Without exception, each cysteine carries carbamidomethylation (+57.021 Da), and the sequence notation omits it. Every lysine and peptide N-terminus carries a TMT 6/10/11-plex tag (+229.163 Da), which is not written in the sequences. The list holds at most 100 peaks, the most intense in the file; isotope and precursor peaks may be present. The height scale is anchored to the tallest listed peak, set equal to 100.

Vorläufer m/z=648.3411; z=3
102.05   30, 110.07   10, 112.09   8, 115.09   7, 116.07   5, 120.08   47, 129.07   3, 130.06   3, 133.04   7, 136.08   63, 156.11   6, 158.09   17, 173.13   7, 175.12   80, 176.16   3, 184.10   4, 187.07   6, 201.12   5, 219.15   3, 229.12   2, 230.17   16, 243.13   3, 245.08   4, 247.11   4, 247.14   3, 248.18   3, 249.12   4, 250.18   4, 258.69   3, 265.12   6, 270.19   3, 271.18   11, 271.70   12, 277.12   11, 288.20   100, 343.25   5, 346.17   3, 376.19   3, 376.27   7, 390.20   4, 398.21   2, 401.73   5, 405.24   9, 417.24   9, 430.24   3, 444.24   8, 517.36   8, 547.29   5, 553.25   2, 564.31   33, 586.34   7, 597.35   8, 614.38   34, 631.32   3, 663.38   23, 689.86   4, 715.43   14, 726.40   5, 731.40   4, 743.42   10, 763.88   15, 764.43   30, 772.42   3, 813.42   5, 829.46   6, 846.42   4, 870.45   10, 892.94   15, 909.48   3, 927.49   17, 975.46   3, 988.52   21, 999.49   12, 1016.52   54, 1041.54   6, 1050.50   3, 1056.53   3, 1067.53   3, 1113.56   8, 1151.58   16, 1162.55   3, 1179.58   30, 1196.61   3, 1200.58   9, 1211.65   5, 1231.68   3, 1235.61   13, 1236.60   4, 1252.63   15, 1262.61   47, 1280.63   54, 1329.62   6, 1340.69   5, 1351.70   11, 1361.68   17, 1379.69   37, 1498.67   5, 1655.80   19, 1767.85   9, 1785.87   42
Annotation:
mz,ion
175.12,y1 +R
288.20,y2 +I
417.24,y3 +E
564.31,y4 +F
663.38,y5 +V
764.43,y6 +T
927.49,y7 +Y
1056.53,y8 +E
1113.56,y9 +G
1200.58,y10 +S
1329.62,y11 +E
343.25,b1 +I
250.18,b2 2+ +R
614.38,b3 +D
743.42,b4 +E
444.24,b6 2+ +SG
1016.52,b7 +E
1179.58,b8 +Y
1280.63,b9 +T
1379.69,b10 +V
763.88,b11 2+ +F
1655.80,b12 +E
158.09,y1-NH3
270.19,y2-H2O
271.18,y2-NH3
547.29,y4-NH3
909.48,y7-H2O
597.35,b3-NH3
726.40,b4-NH3
813.42,b5-NH3
870.45,b6-NH3
999.49,b7-NH3
1162.55,b8-NH3
1262.61,b9-H2O
1361.68,b10-H2O
715.43,a4
988.52,a7
1151.58,a8
1252.63,a9
1351.70,a10
173.13,int TV-CO
187.07,int GE
201.12,int TV
219.15,int VF-CO
243.13,int EI
245.08,int DE
247.11,int YT-H2O
247.14,int VF
249.12,int FE-CO
265.12,int YT
277.12,int FE
376.19,int VFE
390.20,int FEI
102.05,immonium E
112.09,immonium R-NH3
120.08,immonium F
136.08,immonium Y
230.17,whole tag
Possible sequences:
1. IRDESGEYTVFEIR	99%
Modifications: only the fixed ones
Formula: C83[13C]4H136N21[15N]O28
Theoretical neutral mass: 1941.9999 Da
Mass error: +0.8 ppm
Share of listed intensity explained: 80%
Observed mass: 1942.001 Da
Order not fixed by the main ion series: none

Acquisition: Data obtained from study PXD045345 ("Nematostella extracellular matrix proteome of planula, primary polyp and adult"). The sample under study is from Nematostella vectensis. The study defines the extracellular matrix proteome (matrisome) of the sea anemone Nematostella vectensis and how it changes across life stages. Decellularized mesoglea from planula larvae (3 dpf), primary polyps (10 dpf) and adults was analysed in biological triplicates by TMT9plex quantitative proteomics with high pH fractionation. Sample conditions: material: decellularized mesoglea (extracellular matrix). The digest was prepared with trypsin. MS used: Q Exactive.